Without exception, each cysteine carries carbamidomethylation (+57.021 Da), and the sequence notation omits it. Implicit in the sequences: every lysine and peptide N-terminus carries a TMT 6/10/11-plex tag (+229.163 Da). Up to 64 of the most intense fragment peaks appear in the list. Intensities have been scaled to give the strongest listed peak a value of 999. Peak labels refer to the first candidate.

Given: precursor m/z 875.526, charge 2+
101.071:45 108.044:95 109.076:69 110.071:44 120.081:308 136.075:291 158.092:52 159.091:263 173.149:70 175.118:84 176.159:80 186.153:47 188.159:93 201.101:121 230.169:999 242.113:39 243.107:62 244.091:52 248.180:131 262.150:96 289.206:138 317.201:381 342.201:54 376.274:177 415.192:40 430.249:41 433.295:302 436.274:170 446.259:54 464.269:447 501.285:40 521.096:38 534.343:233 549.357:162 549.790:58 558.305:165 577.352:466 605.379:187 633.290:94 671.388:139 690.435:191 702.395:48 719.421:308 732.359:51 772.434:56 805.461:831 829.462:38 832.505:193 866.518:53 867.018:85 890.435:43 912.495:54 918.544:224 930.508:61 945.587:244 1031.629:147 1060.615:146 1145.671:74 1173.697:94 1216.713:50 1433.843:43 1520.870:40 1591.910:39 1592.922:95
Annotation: y1 376.274; y2 433.295; y3 534.343; y4 605.379; y5 719.421; y6 832.505; y7 945.587; y8 1060.615; y9 1173.697; y11 1433.843; b1 317.201; b2 464.269; b3 577.352; b4 690.435; b5 805.461; b6 918.544; b7 1031.629; b8 1145.671; b9 1216.713; y5-NH3 702.395; b2-H2O 446.259; a1 289.206; a2 436.274; a3 549.357; prec-H2O^2 866.518; prec-NH3^2 867.018; int(LLD) 342.201; immonium F 120.081; cleaved tag 230.169
Call: SFLLDLLNATGK [very strong]
Modified residues: only the fixed ones; Chemical formula: C75[13C]8H138N16[15N]2O22; Theoretical neutral mass: 1749.0442 Da; Explained intensity: 71%; Bonds covered: 11 of 11

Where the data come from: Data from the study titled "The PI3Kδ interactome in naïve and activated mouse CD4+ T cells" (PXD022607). The material is from Mus musculus. Recorded for this sample: material: CD4+ T cell blasts; extract: streptavidin affinity purification; mixed: p110δ-AviTag vs control pull-down, unstimulated vs TCR-stimulated. Enzyme: trypsin. Setup: Q Exactive Plus, HCD.